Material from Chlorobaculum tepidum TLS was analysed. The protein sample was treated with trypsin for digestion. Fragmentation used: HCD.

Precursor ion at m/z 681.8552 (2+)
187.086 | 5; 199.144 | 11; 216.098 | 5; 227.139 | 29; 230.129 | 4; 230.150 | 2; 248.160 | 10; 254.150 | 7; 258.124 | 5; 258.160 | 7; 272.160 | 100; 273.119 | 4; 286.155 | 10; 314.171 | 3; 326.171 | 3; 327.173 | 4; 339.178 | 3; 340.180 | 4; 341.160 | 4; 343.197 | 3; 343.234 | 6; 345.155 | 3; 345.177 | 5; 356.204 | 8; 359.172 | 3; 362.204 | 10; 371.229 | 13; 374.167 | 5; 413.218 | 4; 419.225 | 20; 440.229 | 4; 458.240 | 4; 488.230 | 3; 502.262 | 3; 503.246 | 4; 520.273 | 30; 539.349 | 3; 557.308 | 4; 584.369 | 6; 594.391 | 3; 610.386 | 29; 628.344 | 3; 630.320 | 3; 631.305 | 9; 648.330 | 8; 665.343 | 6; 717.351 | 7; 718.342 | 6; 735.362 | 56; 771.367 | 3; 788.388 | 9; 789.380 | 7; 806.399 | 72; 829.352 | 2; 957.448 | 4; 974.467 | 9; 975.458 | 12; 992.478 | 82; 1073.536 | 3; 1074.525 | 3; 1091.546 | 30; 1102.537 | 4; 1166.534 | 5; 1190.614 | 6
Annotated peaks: 248.160 [y2 +TK] | 362.204 [y3 +N] | 419.225 [y4 +G] | 520.273 [y5 +T] | 648.330 [y6 +Q] | 735.362 [y7 +S] | 806.399 [y8 +A] | 992.478 [y9 +W] | 1091.546 [y10 +V] | 1190.614 [y11 +V] | 272.160 [b3 +TAV] | 371.229 [b4 +V] | 557.308 [b5 +W] | 628.344 [b6 +A] | 230.150 [y2-H2O] | 345.177 [y3-NH3] | 502.262 [y5-H2O] | 503.246 [y5-NH3] | 630.320 [y6-H2O] | 631.305 [y6-NH3] | 717.351 [y7-H2O] | 718.342 [y7-NH3] | 788.388 [y8-H2O] | 789.380 [y8-NH3] | 974.467 [y9-H2O] | 975.458 [y9-NH3] | 488.230 [y9-NH3++] | 1073.536 [y10-H2O] | 1074.525 [y10-NH3] | 254.150 [b3-H2O] | 343.234 [a4] | 199.144 [VV internal] | 216.098 [SQ internal] | 230.129 [WA-CO internal] | 258.124 [WA internal] | 258.160 [VW-CO internal] | 273.119 [TGN internal] | 286.155 [VW internal] | 345.155 [WAS internal] | 374.167 [SQTG internal]
Interpretation: TAVVWASQTGNTK
Confidence: very high
Modified residues: none
Formula: C59H95N17O20
Calculated monoisotopic mass: 1361.6939 Da
Bond coverage: 10 of 12
Protein match: Flavodoxin (fld, Q8KBP7)
Observed mass: 1361.696 Da